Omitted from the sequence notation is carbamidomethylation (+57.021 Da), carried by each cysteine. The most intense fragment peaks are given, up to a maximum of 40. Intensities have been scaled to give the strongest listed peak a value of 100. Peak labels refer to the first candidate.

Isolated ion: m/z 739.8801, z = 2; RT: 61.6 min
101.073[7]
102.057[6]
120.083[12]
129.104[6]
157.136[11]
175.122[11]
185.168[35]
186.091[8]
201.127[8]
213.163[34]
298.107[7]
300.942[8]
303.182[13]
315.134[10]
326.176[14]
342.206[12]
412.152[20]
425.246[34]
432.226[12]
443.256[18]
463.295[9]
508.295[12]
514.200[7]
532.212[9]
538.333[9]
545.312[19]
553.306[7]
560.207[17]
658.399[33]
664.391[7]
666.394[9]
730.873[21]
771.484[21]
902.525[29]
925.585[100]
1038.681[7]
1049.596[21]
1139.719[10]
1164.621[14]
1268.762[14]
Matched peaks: y1 +R = 175.122; y2 +Q = 303.182; y3 +E = 432.226; y4 +L = 545.312; y5 +L = 658.399; y6 +I = 771.484; y7 +M = 902.525; y8 +F = 1049.596; y9 +N[Deamidated] = 1164.621; b2 +QG = 186.091; b3 +E = 315.134; y7-NH3++ = 443.256; b3-NH3 = 298.107; b4-H2O = 412.152; b5-NH3 = 560.207; a1 = 101.073; p-H2O++ = 730.873; imm. E = 102.057; imm. F = 120.083
Call: QGEN[Deamidated]FMILLEQR
Confidence: 0.99
Next best: none in contention
Molecular formula: C64H103N17O21S | Precursor error: +15.0 ppm | Explained intensity: 45% | Bond coverage: 10 of 11 | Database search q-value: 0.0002 | Source protein: Small ribosomal subunit protein uS4 (rpsD, A0A1D2KMZ7) | Residues: 82-93 | Order taken from the database: Q1-G2

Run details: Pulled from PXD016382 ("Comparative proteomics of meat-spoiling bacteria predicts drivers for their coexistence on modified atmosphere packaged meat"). The sample: material: bacterial cells; medium: meat simulation medium; time: exponential growth phase. The proteins underwent trypsin digestion. Note that the data were acquired on Q Exactive HF-X with HCD fragmentation.